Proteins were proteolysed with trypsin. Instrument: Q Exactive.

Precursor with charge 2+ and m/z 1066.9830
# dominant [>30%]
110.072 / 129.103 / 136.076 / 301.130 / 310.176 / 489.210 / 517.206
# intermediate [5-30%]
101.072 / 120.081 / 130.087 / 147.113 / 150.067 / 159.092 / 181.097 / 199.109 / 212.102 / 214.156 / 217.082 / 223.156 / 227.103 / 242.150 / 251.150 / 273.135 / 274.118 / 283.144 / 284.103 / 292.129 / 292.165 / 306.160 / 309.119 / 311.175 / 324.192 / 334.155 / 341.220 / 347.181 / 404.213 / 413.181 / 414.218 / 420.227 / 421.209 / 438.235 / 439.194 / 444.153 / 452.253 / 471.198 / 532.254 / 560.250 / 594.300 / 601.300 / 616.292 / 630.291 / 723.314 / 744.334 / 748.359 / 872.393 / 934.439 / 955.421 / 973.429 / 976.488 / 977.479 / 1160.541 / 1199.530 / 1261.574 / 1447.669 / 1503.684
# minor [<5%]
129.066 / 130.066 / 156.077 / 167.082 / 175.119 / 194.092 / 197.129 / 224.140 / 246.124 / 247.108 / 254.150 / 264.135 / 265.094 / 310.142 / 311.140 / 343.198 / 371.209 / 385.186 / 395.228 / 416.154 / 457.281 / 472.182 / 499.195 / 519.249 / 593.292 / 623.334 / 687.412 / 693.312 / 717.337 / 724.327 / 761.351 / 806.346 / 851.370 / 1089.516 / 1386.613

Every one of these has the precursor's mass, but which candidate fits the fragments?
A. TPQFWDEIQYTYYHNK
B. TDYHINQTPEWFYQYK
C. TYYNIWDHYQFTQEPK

Selected: B, TDYHINQTPEWFYQYK. Tally of matched b and y ions: 3 for A, 17 for B and 1 for C.

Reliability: 0.99
Fragment matches: {"101.072": "imm. Q", "110.072": "imm. H", "120.081": "imm. F", "129.103": "y1-18", "130.087": "y1-17", "136.076": "imm. Y", "147.113": "y1", "159.092": "imm. W", "181.097": "int TP-18", "199.109": "int TP", "217.082": "b2", "223.156": "int HI-28", "227.103": "int PE", "251.150": "int HI", "264.135": "int YQ-28", "273.135": "int YH-28", "283.144": "int FY-28", "292.129": "int YQ", "292.165": "y2-18", "301.130": "int YH", "306.160": "int WF-28", "310.176": "y2", "311.140": "int FY", "334.155": "int WF", "413.181": "int PEW", "416.154": "int DYH", "420.227": "y3-18", "421.209": "y3-17", "438.235": "y3", "489.210": "a4", "499.195": "b4-18", "517.206": "b4", "560.250": "int PEWF", "601.300": "y4", "630.291": "b5", "693.312": "b11^2", "723.314": "int PEWFY", "744.334": "b6", "748.359": "y5", "851.370": "int PEWFYQ", "872.393": "b7", "934.439": "y6", "955.421": "b8-18", "973.429": "b8", "1160.541": "y8", "1199.530": "b10", "1261.574": "y9", "1503.684": "y11"}